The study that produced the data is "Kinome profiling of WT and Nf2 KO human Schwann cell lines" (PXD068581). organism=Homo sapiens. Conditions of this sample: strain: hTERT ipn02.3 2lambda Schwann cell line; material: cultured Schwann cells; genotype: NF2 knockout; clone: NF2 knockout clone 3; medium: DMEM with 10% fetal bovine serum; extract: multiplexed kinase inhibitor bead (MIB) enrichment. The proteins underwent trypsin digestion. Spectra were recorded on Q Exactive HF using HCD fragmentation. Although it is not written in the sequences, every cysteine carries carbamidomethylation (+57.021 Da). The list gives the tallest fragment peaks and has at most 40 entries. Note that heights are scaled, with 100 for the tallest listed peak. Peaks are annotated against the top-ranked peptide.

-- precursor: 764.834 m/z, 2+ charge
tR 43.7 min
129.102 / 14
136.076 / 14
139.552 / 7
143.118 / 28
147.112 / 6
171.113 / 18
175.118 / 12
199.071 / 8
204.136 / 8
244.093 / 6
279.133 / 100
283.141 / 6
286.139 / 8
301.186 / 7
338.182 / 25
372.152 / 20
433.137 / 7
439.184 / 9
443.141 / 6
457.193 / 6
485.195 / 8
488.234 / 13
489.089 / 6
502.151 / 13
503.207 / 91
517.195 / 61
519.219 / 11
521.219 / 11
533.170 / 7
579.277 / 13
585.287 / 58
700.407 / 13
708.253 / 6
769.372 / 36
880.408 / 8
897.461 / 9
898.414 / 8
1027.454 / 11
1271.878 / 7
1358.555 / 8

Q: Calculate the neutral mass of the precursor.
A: 1527.653 Da; that is (m/z − 1.00728) times 2.

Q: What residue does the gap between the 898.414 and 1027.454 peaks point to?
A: With a residue mass of 129.043, glutamate (E) matches the gap of 129.040.

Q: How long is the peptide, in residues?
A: A total of 14 residues.

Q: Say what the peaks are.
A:
  147.112 y1
  488.234 y4
  585.287 y5
  769.372 y7
  898.414 y8
  1027.454 y9
  1358.555 y12
  171.113 b2
  286.139 b3
  129.102 y1-H2O
  880.408 y8-H2O
  143.118 a2
  439.184 PPED internal
  457.193 TEEP internal

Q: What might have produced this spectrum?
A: GLDDTEEPSPPEDK
Confidence in the match: 99%

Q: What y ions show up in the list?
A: y1, y4, y5, y7, y8, y9 and y12.

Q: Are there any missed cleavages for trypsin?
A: No missed cleavages.

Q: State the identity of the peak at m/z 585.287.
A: m/z 585.287 corresponds to y5, i.e. the last 5 residues (PPEDK), charge 1+.